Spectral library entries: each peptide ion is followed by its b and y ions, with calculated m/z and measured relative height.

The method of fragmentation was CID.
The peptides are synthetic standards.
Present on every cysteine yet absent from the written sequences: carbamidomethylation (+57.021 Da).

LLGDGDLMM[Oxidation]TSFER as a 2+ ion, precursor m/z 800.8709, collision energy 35
227.175 (int. 121) "b2",
284.197 (int. 179) "b3",
304.162 (int. 576) "y2",
399.224 (int. 1125) "b4",
451.230 (int. 1525) "y3",
456.245 (int. 260) "b5",
459.196 (int. 83) "y7²⁺",
515.738 (int. 338) "y8²⁺",
538.262 (int. 3547) "y4",
571.272 (int. 1594) "b6",
573.252 (int. 65) "y9²⁺",
601.763 (int. 269) "y10²⁺",
639.310 (int. 4392) "y5",
659.276 (int. 376) "y11²⁺",
684.356 (int. 1531) "b7",
687.787 (int. 10000) "y12²⁺",
744.329 (int. 3372) "y13²⁺",
786.345 (int. 3325) "y6",
815.397 (int. 396) "b8",
917.386 (int. 7764) "y7",
962.432 (int. 1036) "b9",
1030.470 (int. 4558) "y8",
1063.480 (int. 913) "b10",
1145.497 (int. 1373) "y9",
1150.512 (int. 514) "b11",
1202.518 (int. 5137) "y10",
1297.580 (int. 401) "b12",
1317.545 (int. 1053) "y11",
1374.566 (int. 5786) "y12",
1426.623 (int. 697) "b13",
1487.651 (int. 64) "y13"

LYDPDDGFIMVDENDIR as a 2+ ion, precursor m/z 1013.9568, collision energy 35
288.203 (int. 227) "y2",
392.182 (int. 416) "b3",
403.230 (int. 362) "y3",
489.234 (int. 98) "b4",
496.229 (int. 59) "y8²⁺",
517.273 (int. 450) "y4",
604.261 (int. 231) "b5",
626.306 (int. 82) "y10²⁺",
646.315 (int. 1337) "y5",
719.288 (int. 1234) "b6",
761.342 (int. 4333) "y6",
776.310 (int. 626) "b7",
818.370 (int. 7935) "y14²⁺",
860.411 (int. 3750) "y7",
875.883 (int. 3821) "y15²⁺",
923.378 (int. 1764) "b8",
957.415 (int. 1490) "y16²⁺",
991.451 (int. 10000) "y8",
1036.462 (int. 1676) "b9",
1104.535 (int. 3364) "y9",
1167.503 (int. 1247) "b10",
1251.604 (int. 906) "y10",
1266.571 (int. 2102) "b11",
1308.625 (int. 2426) "y11",
1381.598 (int. 427) "b12",
1423.652 (int. 569) "y12",
1510.641 (int. 432) "b13",
1538.679 (int. 85) "y13",
1624.684 (int. 315) "b14",
1635.732 (int. 662) "y14",
1739.710 (int. 267) "b15",
1750.759 (int. 201) "y15",
1852.795 (int. 553) "b16"

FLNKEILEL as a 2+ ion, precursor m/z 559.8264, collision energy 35
252.152 (int. 34) "b4²⁺",
261.145 (int. 2367) "y2",
261.160 (int. 2367) "b2",
373.216 (int. 259) "b6²⁺",
374.229 (int. 1196) "y3",
375.203 (int. 407) "b3",
429.750 (int. 1378) "y7²⁺",
429.758 (int. 1378) "b7²⁺",
486.292 (int. 565) "y8²⁺",
487.313 (int. 283) "y4",
494.279 (int. 8892) "b8²⁺",
503.298 (int. 760) "b4",
616.355 (int. 292) "y5",
632.340 (int. 672) "b5",
744.450 (int. 425) "y6",
745.424 (int. 2808) "b6",
858.493 (int. 10000) "y7",
858.508 (int. 10000) "b7",
971.577 (int. 143) "y8",
987.551 (int. 2249) "b8"

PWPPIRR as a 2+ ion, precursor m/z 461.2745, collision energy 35
175.119 (int. 881) "y1",
271.182 (int. 581) "y4²⁺",
284.139 (int. 2100) "b2",
319.708 (int. 10000) "y5²⁺",
331.220 (int. 77) "y2",
374.219 (int. 179) "b6²⁺",
381.192 (int. 149) "b3",
412.748 (int. 1126) "y6²⁺",
444.304 (int. 1100) "y3",
478.245 (int. 91) "b4",
541.357 (int. 915) "y4",
591.329 (int. 80) "b5",
638.410 (int. 4395) "y5",
747.430 (int. 576) "b6",
824.489 (int. 38) "y6"

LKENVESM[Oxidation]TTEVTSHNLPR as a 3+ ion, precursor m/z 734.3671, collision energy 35
242.186 (int. 185) "b2",
243.140 (int. 94) "b4²⁺",
250.153 (int. 28) "y4²⁺",
272.172 (int. 286) "y2",
357.195 (int. 97) "b6²⁺",
362.198 (int. 105) "y6²⁺",
371.229 (int. 298) "b3",
385.256 (int. 235) "y3",
412.722 (int. 518) "y7²⁺",
462.257 (int. 332) "y8²⁺",
474.229 (int. 108) "b8²⁺",
485.272 (int. 170) "b4",
499.299 (int. 757) "y4",
524.753 (int. 109) "b9²⁺",
526.778 (int. 156) "y9²⁺",
575.276 (int. 92) "b10²⁺",
577.302 (int. 362) "y10²⁺",
584.340 (int. 626) "b5",
627.826 (int. 494) "y11²⁺",
639.798 (int. 347) "b11²⁺",
689.332 (int. 1116) "b12²⁺",
701.343 (int. 680) "y12²⁺",
713.383 (int. 10000) "b6",
723.390 (int. 1760) "y6",
744.859 (int. 408) "y13²⁺",
783.372 (int. 169) "b14²⁺",
800.415 (int. 798) "b7",
809.380 (int. 1520) "y14²⁺",
824.437 (int. 1317) "y7",
851.901 (int. 246) "b15²⁺",
858.915 (int. 503) "y15²⁺",
908.923 (int. 385) "b16²⁺",
915.936 (int. 1825) "y16²⁺",
923.506 (int. 677) "y8",
947.450 (int. 420) "b8",
965.465 (int. 872) "b17²⁺",
980.457 (int. 4978) "y17²⁺",
1013.991 (int. 275) "b18²⁺",
1044.505 (int. 273) "y18²⁺",
1048.498 (int. 143) "b9",
1052.548 (int. 518) "y9",
1149.546 (int. 96) "b10",
1153.596 (int. 104) "y10",
1254.644 (int. 89) "y11",
1278.588 (int. 133) "b11",
1478.704 (int. 33) "b13",
1488.711 (int. 10) "y13",
1565.736 (int. 39) "b14",
1617.754 (int. 15) "y14",
1716.822 (int. 18) "y15"

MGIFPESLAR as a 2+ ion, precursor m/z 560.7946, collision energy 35
175.119 (int. 81) "y1",
189.069 (int. 588) "b2",
246.156 (int. 185) "y2",
288.161 (int. 87) "y5²⁺",
302.153 (int. 2751) "b3",
336.687 (int. 731) "y6²⁺",
359.240 (int. 182) "y3",
410.222 (int. 1091) "y7²⁺",
446.272 (int. 529) "y4",
449.222 (int. 2323) "b4",
466.764 (int. 392) "y8²⁺",
495.274 (int. 313) "y9²⁺",
546.274 (int. 253) "b5",
575.315 (int. 425) "y5",
672.367 (int. 10000) "y6",
675.317 (int. 291) "b6",
762.349 (int. 116) "b7",
819.436 (int. 4663) "y7",
875.433 (int. 177) "b8",
932.520 (int. 281) "y8",
946.470 (int. 126) "b9",
989.541 (int. 422) "y9"

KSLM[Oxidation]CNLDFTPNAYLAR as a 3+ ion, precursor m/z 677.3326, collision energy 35
216.134 (int. 5) "b2",
246.156 (int. 201) "y2",
329.218 (int. 85) "b3",
354.195 (int. 33) "y6²⁺",
359.240 (int. 532) "y3",
375.667 (int. 117) "b6²⁺",
402.722 (int. 4526) "y7²⁺",
432.209 (int. 426) "b7²⁺",
453.246 (int. 1547) "y8²⁺",
476.254 (int. 388) "b4",
489.723 (int. 967) "b8²⁺",
522.303 (int. 1049) "y4",
526.780 (int. 914) "y9²⁺",
563.257 (int. 1066) "b9²⁺",
584.293 (int. 301) "y10²⁺",
593.341 (int. 768) "y5",
613.781 (int. 6753) "b10²⁺",
636.284 (int. 142) "b5",
640.835 (int. 406) "y11²⁺",
662.307 (int. 609) "b11²⁺",
707.383 (int. 1057) "y6",
719.329 (int. 261) "b12²⁺",
750.327 (int. 312) "b6",
754.847 (int. 390) "b13²⁺",
804.436 (int. 10000) "y7",
836.379 (int. 386) "b14²⁺",
851.390 (int. 234) "y14²⁺",
863.411 (int. 459) "b7",
892.921 (int. 533) "b15²⁺",
905.484 (int. 1193) "y8",
928.440 (int. 335) "b16²⁺",
951.448 (int. 75) "y16²⁺",
978.438 (int. 1142) "b8",
1052.552 (int. 634) "y9",
1125.507 (int. 706) "b9",
1167.579 (int. 276) "y10",
1226.554 (int. 1929) "b10",
1280.663 (int. 18) "y11"

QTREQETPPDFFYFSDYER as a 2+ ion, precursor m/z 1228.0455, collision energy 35
386.215 (int. 46) "b3",
467.225 (int. 2783) "y3",
515.257 (int. 154) "b4",
534.259 (int. 7) "b9²⁺",
582.252 (int. 133) "y4",
591.773 (int. 27) "b10²⁺",
637.280 (int. 13) "y9²⁺",
643.316 (int. 112) "b5",
669.284 (int. 200) "y5",
743.320 (int. 8) "y11²⁺",
772.358 (int. 715) "b6",
791.846 (int. 119) "y12²⁺",
816.352 (int. 294) "y6",
820.373 (int. 74) "b13²⁺",
842.370 (int. 25) "y13²⁺",
873.406 (int. 382) "b7",
906.891 (int. 13) "y14²⁺",
937.423 (int. 34) "b15²⁺",
970.459 (int. 47) "b8",
979.416 (int. 335) "y7",
994.937 (int. 11) "b16²⁺",
1035.442 (int. 9) "y16²⁺",
1067.512 (int. 147) "b9",
1076.468 (int. 48) "b17²⁺",
1126.484 (int. 262) "y8",
1140.990 (int. 110) "b18²⁺",
1182.539 (int. 4692) "b10",
1273.552 (int. 10000) "y9",
1329.607 (int. 110) "b11",
1388.579 (int. 186) "y10",
1476.675 (int. 102) "b12",
1485.632 (int. 149) "y11",
1582.685 (int. 1553) "y12",
1639.739 (int. 198) "b13",
1683.733 (int. 1141) "y13",
1786.807 (int. 55) "b14",
1812.775 (int. 90) "y14",
1873.839 (int. 72) "b15",
1940.834 (int. 121) "y15",
1988.866 (int. 691) "b16"

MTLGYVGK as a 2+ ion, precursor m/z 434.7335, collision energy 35
147.113 (int. 49) "y1",
204.134 (int. 280) "y2",
233.095 (int. 3442) "b2",
303.203 (int. 225) "y3",
318.689 (int. 312) "y6²⁺",
346.180 (int. 170) "b3",
369.213 (int. 170) "y7²⁺",
403.201 (int. 248) "b4",
466.266 (int. 338) "y4",
523.287 (int. 2957) "y5",
566.264 (int. 97) "b5",
636.372 (int. 10000) "y6",
665.333 (int. 174) "b6",
722.354 (int. 75) "b7",
737.419 (int. 3589) "y7"

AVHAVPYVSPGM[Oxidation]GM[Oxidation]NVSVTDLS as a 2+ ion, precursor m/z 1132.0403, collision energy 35
334.161 (int. 36) "y3",
379.209 (int. 1168) "b4",
435.209 (int. 553) "y4",
478.277 (int. 6060) "b5",
534.277 (int. 266) "y5",
575.330 (int. 161) "b6",
613.305 (int. 26) "b12²⁺",
621.309 (int. 1000) "y6",
641.816 (int. 32) "b13²⁺",
715.334 (int. 85) "b14²⁺",
720.377 (int. 191) "y7",
738.393 (int. 1475) "b7",
772.355 (int. 98) "b15²⁺",
821.889 (int. 495) "b16²⁺",
834.420 (int. 360) "y8",
837.462 (int. 8867) "b8",
865.405 (int. 962) "b17²⁺",
914.940 (int. 4619) "b18²⁺",
924.494 (int. 6924) "b9",
965.464 (int. 2211) "b19²⁺",
1021.547 (int. 375) "b10",
1022.977 (int. 4963) "b20²⁺",
1038.477 (int. 1122) "y10",
1046.988 (int. 70) "y20²⁺",
1078.568 (int. 539) "b11",
1096.522 (int. 640) "y21²⁺",
1185.513 (int. 237) "y11",
1225.603 (int. 1346) "b12",
1242.534 (int. 382) "y12",
1282.625 (int. 181) "b13",
1339.587 (int. 8511) "y13",
1426.619 (int. 10000) "y14",
1429.660 (int. 868) "b14",
1525.687 (int. 1547) "y15",
1543.703 (int. 771) "b15",
1642.772 (int. 5327) "b16",
1688.751 (int. 70) "y16",
1729.804 (int. 640) "b17",
1785.803 (int. 7124) "y17",
1828.872 (int. 1196) "b18",
1884.872 (int. 175) "y18",
1955.909 (int. 91) "y19"

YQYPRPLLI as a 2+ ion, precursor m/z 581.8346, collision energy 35
245.186 (int. 368) "y2",
292.129 (int. 6636) "b2",
358.270 (int. 9) "y3",
403.203 (int. 9) "b6²⁺",
436.274 (int. 268) "y7²⁺",
455.193 (int. 4480) "b3",
455.323 (int. 4480) "y4",
459.745 (int. 192) "b7²⁺",
500.303 (int. 231) "y8²⁺",
516.287 (int. 6289) "b8²⁺",
552.245 (int. 153) "b4",
611.424 (int. 338) "y5",
708.346 (int. 9170) "b5",
708.477 (int. 9170) "y6",
871.540 (int. 10000) "y7",
918.483 (int. 825) "b7",
999.599 (int. 72) "y8",
1031.567 (int. 1006) "b8"